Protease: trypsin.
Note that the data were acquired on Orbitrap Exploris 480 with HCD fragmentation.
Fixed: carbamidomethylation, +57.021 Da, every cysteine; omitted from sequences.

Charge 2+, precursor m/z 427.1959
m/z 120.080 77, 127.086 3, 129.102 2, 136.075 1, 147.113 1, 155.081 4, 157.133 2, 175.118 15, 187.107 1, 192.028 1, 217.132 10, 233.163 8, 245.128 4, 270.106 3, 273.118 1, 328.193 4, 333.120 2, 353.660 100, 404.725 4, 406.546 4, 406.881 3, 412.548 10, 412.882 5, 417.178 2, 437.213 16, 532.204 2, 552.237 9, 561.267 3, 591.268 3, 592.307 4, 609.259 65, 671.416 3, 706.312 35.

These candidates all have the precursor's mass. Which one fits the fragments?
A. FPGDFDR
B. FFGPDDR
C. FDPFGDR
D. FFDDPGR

Answer: A
Matched fragment ions of the b and y series: 8 for A, 3 for B, 3 for C and 3 for D.

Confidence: firm
Explained peaks:
- imm. F, 120.080
- internal PG-CO, 127.086
- internal PG, 155.081
- y1, 175.118
- a2, 217.132
- b2, 245.128
- internal PGD, 270.106
- y2-NH3, 273.118
- y6^2, 353.660
- b4, 417.178
- y3, 437.213
- internal PGDFD, 532.204
- y4, 552.237
- y5, 609.259
- y6, 706.312